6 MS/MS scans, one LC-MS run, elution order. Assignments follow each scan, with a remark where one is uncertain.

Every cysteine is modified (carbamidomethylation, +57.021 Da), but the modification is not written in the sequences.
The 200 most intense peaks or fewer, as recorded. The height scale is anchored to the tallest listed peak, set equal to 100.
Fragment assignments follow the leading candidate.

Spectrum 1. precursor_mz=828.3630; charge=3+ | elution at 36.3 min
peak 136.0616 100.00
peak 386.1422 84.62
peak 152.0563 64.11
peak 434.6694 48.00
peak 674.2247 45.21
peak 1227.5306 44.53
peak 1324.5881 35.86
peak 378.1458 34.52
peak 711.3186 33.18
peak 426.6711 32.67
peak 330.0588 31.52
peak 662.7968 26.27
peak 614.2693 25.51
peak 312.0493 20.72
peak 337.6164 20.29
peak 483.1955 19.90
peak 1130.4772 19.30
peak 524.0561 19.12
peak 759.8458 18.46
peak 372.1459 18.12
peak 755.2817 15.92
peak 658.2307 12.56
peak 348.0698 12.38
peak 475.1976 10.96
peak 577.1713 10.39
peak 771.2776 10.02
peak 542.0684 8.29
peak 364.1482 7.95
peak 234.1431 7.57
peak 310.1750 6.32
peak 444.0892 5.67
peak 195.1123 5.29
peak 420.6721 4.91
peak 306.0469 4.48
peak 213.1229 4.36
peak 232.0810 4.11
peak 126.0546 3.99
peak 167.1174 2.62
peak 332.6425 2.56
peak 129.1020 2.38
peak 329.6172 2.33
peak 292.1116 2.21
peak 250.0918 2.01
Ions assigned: 129.10 [y1-H2O] | 234.14 [y2] | 577.17 [b5] | 614.27 [y11²⁺] | 662.80 [y12²⁺] | 674.22 [b6] | 711.32 [y13²⁺] | 759.85 [y14²⁺] | 771.28 [b7] | 1130.48 [y10] | 1227.53 [y11] | 1324.59 [y12]
Best hit: M[+15.9949]GPDCPPPPPPPPPNNNNNNN[+0.9840]SK 0.15; or M[+15.9949]GPDCPPPPPPPPPNNNN[+0.9840]NNNSK 0.15; or M[+15.9949]GPDCPPPPPPPPPNNN[+0.9840]NNNNSK 0.15; or M[+15.9949]GPDCPPPPPPPPPNNNNN[+0.9840]NNSK 0.10; or something else 0.45

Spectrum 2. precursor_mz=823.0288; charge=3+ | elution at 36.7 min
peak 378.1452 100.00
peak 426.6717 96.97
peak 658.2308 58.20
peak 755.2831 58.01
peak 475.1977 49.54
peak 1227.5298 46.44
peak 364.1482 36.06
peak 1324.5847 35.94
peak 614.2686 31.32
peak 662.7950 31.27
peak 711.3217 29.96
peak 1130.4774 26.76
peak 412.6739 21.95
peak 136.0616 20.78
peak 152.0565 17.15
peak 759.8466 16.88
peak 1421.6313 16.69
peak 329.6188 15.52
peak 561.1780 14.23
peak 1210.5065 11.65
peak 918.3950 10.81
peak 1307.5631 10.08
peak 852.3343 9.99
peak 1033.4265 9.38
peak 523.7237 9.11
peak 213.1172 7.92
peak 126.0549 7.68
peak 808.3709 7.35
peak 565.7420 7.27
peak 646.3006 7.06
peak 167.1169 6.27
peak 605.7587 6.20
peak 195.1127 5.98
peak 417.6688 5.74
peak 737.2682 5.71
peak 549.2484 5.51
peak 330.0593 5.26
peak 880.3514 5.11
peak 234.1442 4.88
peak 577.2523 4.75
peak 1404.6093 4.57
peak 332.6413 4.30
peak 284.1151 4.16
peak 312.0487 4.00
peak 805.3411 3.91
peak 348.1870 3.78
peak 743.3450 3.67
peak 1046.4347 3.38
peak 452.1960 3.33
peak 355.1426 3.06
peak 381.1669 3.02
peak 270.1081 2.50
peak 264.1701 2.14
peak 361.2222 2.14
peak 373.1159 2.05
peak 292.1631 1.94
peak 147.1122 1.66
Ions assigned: 147.11 [y1] | 167.12 [int PP-CO] | 195.11 [int PP] | 234.14 [y2] | 270.11 [int GPD] | 292.16 [int PPP] | 348.19 [y3] | 355.14 [int CPP] | 373.12 [int PDC] | 452.20 [int CPPP] | 561.18 [b5] | 565.74 [y10²⁺] | 577.25 [y5] | 605.76 [y11-NH3²⁺] | 614.27 [y11²⁺] | 658.23 [b6] | 662.80 [y12²⁺] | 711.32 [y13²⁺] | 737.27 [b7-H2O] | 755.28 [b7] | 759.85 [y14²⁺] | 805.34 [y7] | 808.37 [y15²⁺] | 852.33 [b8] | 1033.43 [y9] | 1046.43 [b10] | 1130.48 [y10] | 1210.51 [y11-NH3] | 1227.53 [y11] | 1307.56 [y12-NH3] | 1324.58 [y12] | 1404.61 [y13-NH3] | 1421.63 [y13]
Best hit: MGPDCPPPPPPPPPNNNNNN[+0.9840]NSK 0.45; or MGPDCPPPPPPPPPNNNNN[+0.9840]NNSK 0.40; or something else 0.15

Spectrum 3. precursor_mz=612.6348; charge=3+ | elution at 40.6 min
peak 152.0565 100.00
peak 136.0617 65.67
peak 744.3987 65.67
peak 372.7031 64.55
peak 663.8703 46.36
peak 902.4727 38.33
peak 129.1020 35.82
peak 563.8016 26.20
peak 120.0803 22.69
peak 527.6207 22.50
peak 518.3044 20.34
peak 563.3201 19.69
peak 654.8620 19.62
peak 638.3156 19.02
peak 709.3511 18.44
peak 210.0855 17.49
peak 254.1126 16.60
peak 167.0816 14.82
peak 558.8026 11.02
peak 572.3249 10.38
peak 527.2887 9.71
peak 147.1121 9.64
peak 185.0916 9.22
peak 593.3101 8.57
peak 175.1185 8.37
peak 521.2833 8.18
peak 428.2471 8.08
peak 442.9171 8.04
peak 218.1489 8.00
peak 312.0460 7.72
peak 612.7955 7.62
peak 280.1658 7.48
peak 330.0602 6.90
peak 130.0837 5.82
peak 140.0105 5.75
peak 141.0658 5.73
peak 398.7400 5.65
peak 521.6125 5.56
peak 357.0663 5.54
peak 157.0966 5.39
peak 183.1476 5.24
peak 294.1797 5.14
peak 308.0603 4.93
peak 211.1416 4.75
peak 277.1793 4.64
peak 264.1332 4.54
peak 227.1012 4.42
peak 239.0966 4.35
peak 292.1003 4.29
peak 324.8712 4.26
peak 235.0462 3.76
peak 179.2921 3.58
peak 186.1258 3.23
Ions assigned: 129.10 [y1-H2O] | 130.08 [y1-NH3] | 141.07 [b2-H2O] | 147.11 [y1] | 308.06 [b3-H2O] | 372.70 [y6²⁺] | 518.30 [y4] | 558.80 [y10²⁺] | 654.86 [y12-H2O²⁺] | 663.87 [y12²⁺] | 744.40 [y6] | 902.47 [y8]
Best hit: ASS[+79.9663]PSPLTIGTPESQRK 0.35; or ASSPS[+79.9663]PLTIGTPESQRK 0.25; or AS[+79.9663]SPSPLTIGTPESQRK 0.25

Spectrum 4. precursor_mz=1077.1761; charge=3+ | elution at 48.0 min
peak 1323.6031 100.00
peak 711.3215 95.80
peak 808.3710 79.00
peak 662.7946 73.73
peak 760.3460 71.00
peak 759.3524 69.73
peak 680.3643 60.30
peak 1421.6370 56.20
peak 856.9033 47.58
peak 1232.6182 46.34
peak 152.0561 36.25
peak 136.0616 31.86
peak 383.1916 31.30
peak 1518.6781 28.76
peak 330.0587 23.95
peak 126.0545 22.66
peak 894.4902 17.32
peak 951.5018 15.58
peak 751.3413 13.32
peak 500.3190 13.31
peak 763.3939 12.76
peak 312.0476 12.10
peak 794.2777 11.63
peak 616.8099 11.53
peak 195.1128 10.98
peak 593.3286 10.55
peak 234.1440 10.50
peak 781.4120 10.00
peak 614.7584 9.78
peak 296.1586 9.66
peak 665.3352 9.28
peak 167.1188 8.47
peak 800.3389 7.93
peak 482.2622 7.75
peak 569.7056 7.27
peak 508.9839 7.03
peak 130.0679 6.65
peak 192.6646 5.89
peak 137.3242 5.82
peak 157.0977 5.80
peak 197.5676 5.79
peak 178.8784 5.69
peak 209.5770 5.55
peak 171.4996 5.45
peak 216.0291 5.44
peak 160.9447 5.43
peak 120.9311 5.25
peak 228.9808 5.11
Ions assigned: 157.10 [a2] | 167.12 [int PP-CO] | 195.11 [int PP] | 234.14 [y2] | 296.16 [int PPT] | 383.19 [b4] | 593.33 [int PPTPTV] | 662.79 [y12²⁺] | 680.36 [b7] | 711.32 [y13²⁺] | 751.34 [y14-NH3²⁺] | 763.39 [b8-H2O] | 781.41 [b8] | 808.37 [y15²⁺] | 856.90 [y16²⁺] | 894.49 [b9] | 951.50 [b10] | 1323.60 [b13] | 1421.64 [y13] | 1518.68 [y14]
Best hit: SPPTPTVTLGPDCPPPPPPPPPNNNN[+0.9840]NNNSK 0.15; or SPPTPTVTLGPDCPPPPPPPPPNNNNNNN[+0.9840]SK 0.15; or SPPTPTVTLGPDCPPPPPPPPPNNNNN[+0.9840]NNSK 0.15; or SPPTPTVTLGPDCPPPPPPPPPNNNNNN[+0.9840]NSK 0.15; or something else 0.40

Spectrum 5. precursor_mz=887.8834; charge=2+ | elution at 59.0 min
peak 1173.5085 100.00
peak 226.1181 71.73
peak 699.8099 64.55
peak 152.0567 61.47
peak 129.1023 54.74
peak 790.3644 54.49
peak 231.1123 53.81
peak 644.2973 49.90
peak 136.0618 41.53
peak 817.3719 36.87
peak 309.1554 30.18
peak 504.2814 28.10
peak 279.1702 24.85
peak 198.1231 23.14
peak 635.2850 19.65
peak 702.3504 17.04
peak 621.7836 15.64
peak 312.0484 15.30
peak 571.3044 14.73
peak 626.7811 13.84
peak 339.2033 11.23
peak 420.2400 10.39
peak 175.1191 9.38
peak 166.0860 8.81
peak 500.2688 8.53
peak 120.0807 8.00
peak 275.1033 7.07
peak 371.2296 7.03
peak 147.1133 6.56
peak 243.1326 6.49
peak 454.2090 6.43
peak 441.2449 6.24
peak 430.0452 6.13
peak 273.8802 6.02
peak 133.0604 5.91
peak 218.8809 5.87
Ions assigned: 120.08 [immonium F] | 166.09 [y1] | 279.17 [y2] | 339.20 [int PQL] | 371.23 [b3] | 500.27 [b4] | 504.28 [y4] | 571.30 [b5] | 699.81 [b13-H3PO4²⁺] | 702.35 [b6] | 817.37 [b7] | 1173.51 [b11-H3PO4]
Best hit: KIEEAMDGSET[+79.9663]PQLF 0.75; or KIEEAMDGS[+79.9663]ETPQLF 0.20

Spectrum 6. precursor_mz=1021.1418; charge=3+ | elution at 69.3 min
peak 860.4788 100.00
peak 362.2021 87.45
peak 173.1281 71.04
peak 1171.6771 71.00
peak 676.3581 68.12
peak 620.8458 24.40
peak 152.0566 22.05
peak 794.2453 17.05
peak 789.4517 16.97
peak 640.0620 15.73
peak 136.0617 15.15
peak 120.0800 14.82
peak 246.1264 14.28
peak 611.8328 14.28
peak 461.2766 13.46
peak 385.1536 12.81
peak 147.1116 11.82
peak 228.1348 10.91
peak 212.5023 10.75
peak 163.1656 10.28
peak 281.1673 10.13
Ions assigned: 147.11 [y1] | 173.13 [a2] | 228.13 [int IN] | 362.20 [y3] | 461.28 [y4] | 620.85 [y12-H3PO4²⁺] | 676.36 [y6] | 789.45 [y7] | 860.48 [y8] | 1171.68 [y11]
Best hit: SIDSDSLGMECIISGSAS[+79.9663]PTLAINTVTNK 0.80; or something else 0.20

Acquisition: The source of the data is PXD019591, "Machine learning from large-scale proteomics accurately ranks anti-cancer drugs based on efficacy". Species: Homo sapiens. The sample: material: cancer cell line. Proteins were cut into peptides with trypsin. The measurements were made on Q Exactive Plus.